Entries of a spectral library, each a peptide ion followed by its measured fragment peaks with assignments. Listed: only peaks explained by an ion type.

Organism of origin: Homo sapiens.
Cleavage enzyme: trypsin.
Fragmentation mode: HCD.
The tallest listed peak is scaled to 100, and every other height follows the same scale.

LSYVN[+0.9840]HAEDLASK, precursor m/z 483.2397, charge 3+
129.102 24 y1-H2O+
130.086 12 y1-NH3+
136.075 75 immonium Y
147.112 19 y1+
173.128 67 a2+
201.123 34 b2+
216.134 11 y2-H2O+
223.107 68 int SY-CO
234.144 41 y2+
235.144 55 int YV-CO
251.102 52 int SY
263.138 10 int YV
305.181 16 y3+
418.265 34 y4+
435.718 41 y8++
493.232 88 y9++
533.293 14 y5+
533.761 27 y10-H2O++
542.766 60 y10++
615.292 16 y11-H2O++
624.298 39 y11++
658.807 27 y12-H2O++
662.334 22 y6+
667.813 54 y12++
733.370 84 y7+
870.428 23 y8+
967.446 12 y9-H2O+
985.456 100 y9+
1084.522 22 y10+
Conf.: high, 99%

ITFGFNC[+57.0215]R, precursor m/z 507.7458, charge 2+
120.081 100 immonium F
175.119 12 y1+
177.102 4 int FG-CO
187.144 30 a2+
197.128 9 b2-H2O+
205.097 4 int FG
215.138 15 b2+
221.128 14 int TF-CO
249.122 4 int TF
400.678 5 y6++
449.192 7 y3+
596.260 10 y4+
653.281 40 y5+
800.349 45 y6+
901.395 18 y7+
Conf.: high, 99%

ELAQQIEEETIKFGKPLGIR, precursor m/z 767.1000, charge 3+
175.120 12 y1+
200.104 34 int AQ
215.141 79 a2+
225.125 15 b2-H2O+
243.136 42 b2+
257.126 12 int QQ
268.168 14 int PLG
296.163 23 b3-H2O+
313.190 18 int LAQ
328.164 16 int AQQ
424.222 16 b4-H2O+
508.329 11 y9++
552.282 17 b5-H2O+
555.366 56 y5+
615.397 12 y11++
679.916 18 y12++
740.483 42 y7+
744.442 22 y13++
744.940 25 y13++ iso1
761.430 11 parent-NH3+++
799.957 17 y14-H2O++
808.960 100 y14++
865.502 100 y15++
887.553 53 y8+
920.528 23 y16-H2O++
921.021 61 y16-NH3++
929.533 73 y16++
985.052 39 y17-NH3++
993.565 29 y17++
1015.649 38 y9+
1029.083 57 y18++
1128.736 11 y10+
Conf.: high, 99%